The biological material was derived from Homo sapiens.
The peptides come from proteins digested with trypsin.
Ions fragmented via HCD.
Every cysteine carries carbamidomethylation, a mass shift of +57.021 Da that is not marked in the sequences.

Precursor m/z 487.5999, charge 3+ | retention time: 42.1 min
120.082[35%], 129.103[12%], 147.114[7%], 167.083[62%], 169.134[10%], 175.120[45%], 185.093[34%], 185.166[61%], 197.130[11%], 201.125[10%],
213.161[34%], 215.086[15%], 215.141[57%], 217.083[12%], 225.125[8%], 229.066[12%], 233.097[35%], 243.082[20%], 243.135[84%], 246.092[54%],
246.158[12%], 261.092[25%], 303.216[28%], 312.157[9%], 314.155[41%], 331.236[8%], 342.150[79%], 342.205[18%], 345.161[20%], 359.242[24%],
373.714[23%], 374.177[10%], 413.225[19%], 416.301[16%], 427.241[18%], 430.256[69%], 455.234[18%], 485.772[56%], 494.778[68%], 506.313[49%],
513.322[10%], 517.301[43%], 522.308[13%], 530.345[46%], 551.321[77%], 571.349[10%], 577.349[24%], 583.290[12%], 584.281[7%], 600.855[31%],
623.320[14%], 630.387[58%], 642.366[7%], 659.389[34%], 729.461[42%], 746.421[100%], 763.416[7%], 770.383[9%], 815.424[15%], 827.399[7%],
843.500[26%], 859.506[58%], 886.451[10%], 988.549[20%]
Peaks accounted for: y1+ at 175.120 | y2+ at 303.216 | y3+ at 416.301 | y4+ at 530.345 | y5+ at 659.389 | y6+ at 746.421 | y6++ at 373.714 | y7+ at 859.506 | y7++ at 430.256 | y8+ at 988.549 | y8++ at 494.778 | y9++ at 551.321 | y10++ at 600.855 | b2+ at 261.092 | y4-NH3+ at 513.322 | y5-NH3+ at 642.366 | y8-H2O++ at 485.772 | b2-H2O+ at 243.082 | b3-H2O+ at 342.150 | b4-H2O+ at 455.234 | b5-H2O+ at 584.281 | a2+ at 233.097 | int. VL-CO at 185.166 | int. LS at 201.125 | int. VL at 213.161 | int. LE-CO at 215.141 | int. SE at 217.083 | int. LE-H2O at 225.125 | int. LE at 243.135 | int. VLE at 342.205
Top candidate: Q(+0.98)MVLELSENLKR
Chance of being right: 0.99
PTMs: deamidation on Q1 | Elemental formula: C62H109N17O21S | Mass error: +5.1 ppm | Bond coverage: 10 of 11 | Order not shown by the fragments: Q1-M2